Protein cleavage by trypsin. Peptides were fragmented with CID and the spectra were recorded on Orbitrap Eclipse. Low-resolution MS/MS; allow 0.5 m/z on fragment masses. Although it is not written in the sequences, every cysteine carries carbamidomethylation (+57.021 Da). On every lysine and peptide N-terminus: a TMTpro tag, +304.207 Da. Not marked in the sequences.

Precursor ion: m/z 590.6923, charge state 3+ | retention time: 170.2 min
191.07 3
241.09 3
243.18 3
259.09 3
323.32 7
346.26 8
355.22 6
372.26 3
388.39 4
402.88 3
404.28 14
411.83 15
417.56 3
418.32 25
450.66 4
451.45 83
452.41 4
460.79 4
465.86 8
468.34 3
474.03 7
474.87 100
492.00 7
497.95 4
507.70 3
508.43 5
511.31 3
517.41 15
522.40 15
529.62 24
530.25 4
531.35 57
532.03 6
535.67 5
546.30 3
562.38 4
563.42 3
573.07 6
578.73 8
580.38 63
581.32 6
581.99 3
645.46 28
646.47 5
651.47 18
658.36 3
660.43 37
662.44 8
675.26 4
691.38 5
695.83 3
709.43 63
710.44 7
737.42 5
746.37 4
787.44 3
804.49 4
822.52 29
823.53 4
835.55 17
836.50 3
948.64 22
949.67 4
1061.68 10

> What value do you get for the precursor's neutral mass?
By the relation M = (m/z − 1.00728) × 3, M is 1769.055 Da.

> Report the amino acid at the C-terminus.
Lysine, K.

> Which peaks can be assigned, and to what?
411.83 b4^2
451.45 y1
465.86 y6-H2O^2
474.87 y6^2
522.40 y7-H2O^2
531.35 y7^2
662.44 y3-NH3
691.38 b3-H2O
709.43 b3
710.44 b3 M+1
804.49 b4-H2O
822.52 b4
823.53 b4 M+1
948.64 y6
949.67 y6 M+1
1061.68 y7

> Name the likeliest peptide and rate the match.
FEQIVGILDK
Estimated probability: 95%

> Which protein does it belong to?
Ephrin type-A receptor 7 (EPHA7, Q15375), residues 883 to 892.

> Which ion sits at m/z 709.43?
The ion observed at m/z 709.43 is b3. It represents the first 3 residues (FEQ), charge 1+.

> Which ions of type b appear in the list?
b3 and b4.